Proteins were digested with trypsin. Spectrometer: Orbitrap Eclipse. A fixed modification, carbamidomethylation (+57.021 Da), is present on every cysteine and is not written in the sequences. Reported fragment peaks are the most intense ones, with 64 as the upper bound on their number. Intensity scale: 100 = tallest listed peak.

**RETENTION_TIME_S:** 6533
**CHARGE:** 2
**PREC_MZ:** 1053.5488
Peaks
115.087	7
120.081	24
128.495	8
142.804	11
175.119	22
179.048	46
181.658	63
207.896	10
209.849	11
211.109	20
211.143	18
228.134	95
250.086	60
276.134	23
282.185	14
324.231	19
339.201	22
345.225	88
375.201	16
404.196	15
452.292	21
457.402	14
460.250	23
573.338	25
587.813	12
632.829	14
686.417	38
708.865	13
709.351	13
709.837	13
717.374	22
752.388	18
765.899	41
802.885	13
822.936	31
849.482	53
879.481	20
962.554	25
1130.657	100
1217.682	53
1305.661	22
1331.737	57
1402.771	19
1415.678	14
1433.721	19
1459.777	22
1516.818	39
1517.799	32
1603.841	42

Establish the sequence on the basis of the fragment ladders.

Precursor m/z 1053.5488 at 2+ works out to 2105.083 Da neutral mass.

Start at 19.018 (water plus a proton) and follow the y series from the C-terminus:
y1 175.119: +156.101 = R
y3 345.225: +170.106 = a gap that fits A + V, or G + L/I (order open)
y4 460.250: +115.025 = D
y5 573.338: +113.088 = L/I
y6 686.417: +113.079 = L/I
y7 849.482: +163.065 = Y
y8 962.554: +113.072 = L/I
y10 1130.657: +168.103 = a gap that fits A + P (order open)
y11 1217.682: +87.025 = S
y12 1331.737: +114.055 = N
y13 1402.771: +71.034 = A
y14 1459.777: +57.006 = G
y15 1516.818: +57.041 = G
y16 1603.841: +87.023 = S
What remains between the final y ion and the whole peptide (MH+)? 502.25 = an unread stretch

b series | from N-terminus | start H+ (1.007):
b2 228.134: +227.127 = a gap that fits A + R, or L/I + N, or Q + V (order open)
b3 375.201: +147.067 = F

Across the two ladders, b 375.201 to the complement of y 1603.841: 128.06 = Q

The steps fix (227.127 Da)FQSGGANS(168.103 Da)LYLLD(170.106 Da)R, where a mass stands for residues that they leave open. Each L may be isoleucine.

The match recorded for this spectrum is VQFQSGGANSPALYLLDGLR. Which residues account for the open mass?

227.127 Da is VQ, whose residues add up to 227.127.
168.103 Da is PA, whose residues add up to 168.090.
170.106 Da is GL, whose residues add up to 170.106.
Whole peptide: calculated 2105.091 Da, measured 2105.083.

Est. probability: 0.99
Ion assignments: y10 = 1130.66 | b2 = 228.13 | y3 = 345.23 | y12 = 1331.74 | y11 = 1217.68 | y7 = 849.48 | y16 = 1603.84 | y15 = 1516.82 | y6 = 686.42 | y5 = 573.34 | y8 = 962.55 | imm. F = 120.08 | internal-QF = 276.13 | y4 = 460.25 | y14 = 1459.78 | y1 = 175.12 | b2-NH3 = 211.11 | y13 = 1402.77 | b3 = 375.20 | internal-QFQ = 404.20